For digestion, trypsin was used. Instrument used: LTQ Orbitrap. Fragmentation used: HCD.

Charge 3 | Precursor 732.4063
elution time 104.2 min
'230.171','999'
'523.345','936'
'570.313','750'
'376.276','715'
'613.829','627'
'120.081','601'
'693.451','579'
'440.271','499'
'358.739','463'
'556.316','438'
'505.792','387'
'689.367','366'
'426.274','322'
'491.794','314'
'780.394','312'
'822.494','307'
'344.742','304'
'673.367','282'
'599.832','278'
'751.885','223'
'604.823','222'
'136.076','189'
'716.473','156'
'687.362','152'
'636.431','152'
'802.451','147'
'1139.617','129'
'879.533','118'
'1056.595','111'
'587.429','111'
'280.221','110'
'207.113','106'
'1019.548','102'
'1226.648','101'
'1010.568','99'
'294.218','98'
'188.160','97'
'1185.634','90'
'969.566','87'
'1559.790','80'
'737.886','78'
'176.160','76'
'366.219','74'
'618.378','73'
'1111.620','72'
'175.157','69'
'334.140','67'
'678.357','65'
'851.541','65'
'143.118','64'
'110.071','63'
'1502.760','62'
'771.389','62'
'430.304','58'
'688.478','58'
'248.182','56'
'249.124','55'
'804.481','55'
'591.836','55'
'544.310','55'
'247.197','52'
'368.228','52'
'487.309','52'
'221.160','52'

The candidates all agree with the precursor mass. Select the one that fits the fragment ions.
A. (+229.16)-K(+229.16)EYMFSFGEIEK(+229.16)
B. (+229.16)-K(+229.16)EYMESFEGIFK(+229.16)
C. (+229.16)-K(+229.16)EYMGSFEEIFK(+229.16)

B - (+229.16)-K(+229.16)EYMESFEGIFK(+229.16).

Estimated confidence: almost certain
Labelled peaks: 120.08 immonium F | 136.08 immonium Y | 230.17 tag ion | 294.22 b1²⁺ | 334.14 internal-FEG | 358.74 b2²⁺ | 376.28 y1 | 440.27 b3²⁺ | 505.79 b4²⁺ | 523.35 y2 | 570.31 b5²⁺ | 587.43 b1 | 604.82 b6-H2O²⁺ | 613.83 b6²⁺ | 636.43 y3 | 678.36 b7-H2O²⁺ | 687.36 b7²⁺ | 688.48 a2 | 693.45 y4 | 716.47 b2 | 751.89 b8²⁺ | 771.39 b9-H2O²⁺ | 780.39 b9²⁺ | 804.48 y5-H2O | 822.49 y5 | 851.54 a3 | 879.53 b3 | 969.57 y6 | 1010.57 b4 | 1056.60 y7 | 1111.62 a5 | 1139.62 b5 | 1185.63 y8 | 1226.65 b6 | 1502.76 b8 | 1559.79 b9